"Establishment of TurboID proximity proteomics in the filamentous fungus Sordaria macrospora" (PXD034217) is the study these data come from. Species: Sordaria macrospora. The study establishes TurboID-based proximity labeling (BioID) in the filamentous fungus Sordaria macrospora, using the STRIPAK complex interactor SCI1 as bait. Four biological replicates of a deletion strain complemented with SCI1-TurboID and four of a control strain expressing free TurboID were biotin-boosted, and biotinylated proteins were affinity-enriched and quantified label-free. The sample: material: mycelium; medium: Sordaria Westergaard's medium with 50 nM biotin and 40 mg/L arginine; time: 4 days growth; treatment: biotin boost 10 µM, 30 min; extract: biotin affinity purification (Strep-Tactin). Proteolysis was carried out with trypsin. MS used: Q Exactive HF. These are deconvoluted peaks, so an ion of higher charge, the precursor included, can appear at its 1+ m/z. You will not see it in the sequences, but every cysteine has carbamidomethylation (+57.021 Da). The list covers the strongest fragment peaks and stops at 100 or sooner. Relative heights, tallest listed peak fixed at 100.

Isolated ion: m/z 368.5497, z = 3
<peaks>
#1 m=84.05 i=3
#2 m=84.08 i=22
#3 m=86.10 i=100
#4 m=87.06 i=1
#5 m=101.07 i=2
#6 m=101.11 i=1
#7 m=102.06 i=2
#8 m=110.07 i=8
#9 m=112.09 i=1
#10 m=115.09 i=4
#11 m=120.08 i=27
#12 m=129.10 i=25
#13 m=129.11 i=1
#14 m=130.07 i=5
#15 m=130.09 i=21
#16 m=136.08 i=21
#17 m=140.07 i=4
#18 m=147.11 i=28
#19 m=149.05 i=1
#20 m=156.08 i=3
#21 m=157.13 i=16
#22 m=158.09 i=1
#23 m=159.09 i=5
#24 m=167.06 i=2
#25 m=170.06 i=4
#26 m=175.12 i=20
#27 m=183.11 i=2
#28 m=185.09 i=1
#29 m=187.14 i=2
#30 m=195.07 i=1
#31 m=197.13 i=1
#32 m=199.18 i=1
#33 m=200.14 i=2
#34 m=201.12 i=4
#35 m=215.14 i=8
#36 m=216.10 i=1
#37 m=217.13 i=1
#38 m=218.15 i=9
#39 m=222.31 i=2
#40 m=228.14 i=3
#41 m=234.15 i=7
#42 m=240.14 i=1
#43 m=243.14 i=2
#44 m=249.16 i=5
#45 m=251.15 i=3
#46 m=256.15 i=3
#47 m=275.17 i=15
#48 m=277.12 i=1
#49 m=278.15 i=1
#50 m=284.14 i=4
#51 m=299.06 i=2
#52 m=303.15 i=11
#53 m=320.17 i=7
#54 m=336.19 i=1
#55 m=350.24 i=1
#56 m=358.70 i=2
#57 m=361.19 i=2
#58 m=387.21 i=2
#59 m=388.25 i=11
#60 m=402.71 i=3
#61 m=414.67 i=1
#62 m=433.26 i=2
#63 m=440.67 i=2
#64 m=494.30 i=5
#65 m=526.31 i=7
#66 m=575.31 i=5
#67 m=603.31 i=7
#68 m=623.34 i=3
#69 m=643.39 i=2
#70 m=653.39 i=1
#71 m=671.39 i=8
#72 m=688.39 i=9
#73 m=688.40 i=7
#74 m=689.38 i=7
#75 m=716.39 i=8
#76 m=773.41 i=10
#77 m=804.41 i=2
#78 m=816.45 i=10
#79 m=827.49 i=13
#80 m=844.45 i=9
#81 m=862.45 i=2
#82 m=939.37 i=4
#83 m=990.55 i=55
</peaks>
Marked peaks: 147.11 y1; 218.15 y2; 275.17 y3; 388.25 y4; 671.39 y6; 336.19 y6^2; 827.49 y7; 990.55 y8; 433.26 b3; 217.13 b3^2; 716.39 b5; 358.70 b5^2; 129.10 y1-H2O; 130.09 y1-NH3; 200.14 y2-H2O; 201.12 y2-NH3; 249.16 a2; 688.39 a5; 256.15 PW-CO internal; 284.14 PW internal; 320.17 YR internal; 603.31 YRPW internal; 84.08 Imm-K-NH3; 86.10 Imm-L/I; 101.11 Imm-K; 112.09 Imm-R-NH3; 129.11 Imm-R; 136.08 Imm-Y; 159.09 Imm-W
Suggested sequence: LYRPWLGAK, 0.99
PTMs: none | Molecular formula: C54H82N14O11 | Protein's organism: Sordaria macrospora | Measured neutral mass: 1102.627 Da | Order not fixed by the main ion series: P4-W5